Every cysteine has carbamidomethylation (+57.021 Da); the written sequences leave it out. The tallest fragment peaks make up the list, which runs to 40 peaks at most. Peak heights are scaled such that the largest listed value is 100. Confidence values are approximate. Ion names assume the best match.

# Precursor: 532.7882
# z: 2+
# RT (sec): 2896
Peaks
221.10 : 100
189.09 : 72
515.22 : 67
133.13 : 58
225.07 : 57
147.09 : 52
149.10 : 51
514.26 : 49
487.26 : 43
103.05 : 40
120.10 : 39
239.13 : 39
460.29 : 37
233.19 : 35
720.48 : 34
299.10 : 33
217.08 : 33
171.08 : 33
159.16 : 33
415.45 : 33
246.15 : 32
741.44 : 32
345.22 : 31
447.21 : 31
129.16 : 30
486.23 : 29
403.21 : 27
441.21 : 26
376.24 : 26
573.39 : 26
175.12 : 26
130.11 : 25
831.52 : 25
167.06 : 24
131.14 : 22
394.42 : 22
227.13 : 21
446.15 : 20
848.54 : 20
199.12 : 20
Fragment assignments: 147.09 [y1 +K] | 246.15 [y2 +V] | 345.22 [y3 +V] | 460.29 [y4 +D] | 573.39 [y5 +L] | 720.48 [y6 +F] | 848.54 [y7 +Q] | 217.08 [b2 +SE] | 129.16 [y1-18] | 831.52 [y7-17] | 199.12 [b2-18] | 189.09 [a2] | 120.10 [imm(F)]
Candidates, best first: {"SEQFLDVVK": "confident, 99%"}
Molecular formula: C48H77N11O16; Calculated monoisotopic mass: 1063.5550 Da; Mass error: +6.4 ppm; Intensity explained: 31%; Bond coverage: 7 of 8; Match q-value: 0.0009; Protein: Protein-serine/threonine kinase (TB927.1.1000, Q4GZB8); Protein's organism: Trypanosoma brucei; Residues the ladder does not order: S1-E2

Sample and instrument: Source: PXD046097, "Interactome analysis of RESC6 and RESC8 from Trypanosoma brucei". Sample source (organism): Trypanosoma brucei. Biotin labelling (100 µM, 20 min), mitochondrial isolation, streptavidin bead pulldown, SDS-aided on-bead precipitation and trypsin digestion; nano-LC on a 65 cm CSH C18 column, Orbitrap Fusion Lumos, DDA with HCD and ion trap MS2. The sample: strain: procyclic form 29-13; material: mitochondrial extract; extract: streptavidin pulldown of biotinylated proteins; genotype: RESC8-TurboID, RESC14 RNAi. Cleavage enzyme: trypsin. The instrument in this experiment was Orbitrap Fusion Lumos; ions were fragmented by HCD. Fragment m/z values are accurate only to about 0.5.